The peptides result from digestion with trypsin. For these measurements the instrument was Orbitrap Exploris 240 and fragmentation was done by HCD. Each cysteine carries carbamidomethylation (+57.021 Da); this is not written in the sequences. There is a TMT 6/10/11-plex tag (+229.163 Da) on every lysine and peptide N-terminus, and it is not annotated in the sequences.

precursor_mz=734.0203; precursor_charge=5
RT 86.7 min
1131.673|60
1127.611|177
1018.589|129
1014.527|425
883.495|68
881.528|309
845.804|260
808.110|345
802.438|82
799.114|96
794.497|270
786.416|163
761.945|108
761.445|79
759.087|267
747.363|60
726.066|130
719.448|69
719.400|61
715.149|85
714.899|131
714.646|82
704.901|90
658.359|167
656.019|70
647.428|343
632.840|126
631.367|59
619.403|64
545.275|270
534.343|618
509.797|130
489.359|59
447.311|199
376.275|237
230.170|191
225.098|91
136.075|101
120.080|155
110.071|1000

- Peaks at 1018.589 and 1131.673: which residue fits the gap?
  Spacing 113.084 -> leucine or isoleucine (L/I), residue mass 113.084.

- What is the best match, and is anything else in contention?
  EGEIQLDLHSCPKPIVFIIHSFLSAK
ID confidence: confident, 99%

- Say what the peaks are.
  m/z 110.071: H immonium
m/z 120.080: F immonium
m/z 225.098: internal HS
m/z 230.170: intact tag
m/z 376.275: y1
m/z 447.311: y2
m/z 509.797: y7++
m/z 534.343: y3
m/z 545.275: b3
m/z 632.840: b9++
m/z 647.428: y4
m/z 656.019: b13+++
m/z 658.359: b4
m/z 726.066: b15+++
m/z 747.363: b11-H2O++
m/z 759.087: b16+++
m/z 786.416: b5
m/z 794.497: y5
m/z 808.110: b17+++
m/z 845.804: b18+++
m/z 881.528: y6
m/z 883.495: b19+++
m/z 1014.527: b7
m/z 1018.589: y7
m/z 1127.611: b8
m/z 1131.673: y8

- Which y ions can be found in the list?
  y1, y2, y3, y4, y5, y6, y7 and y8.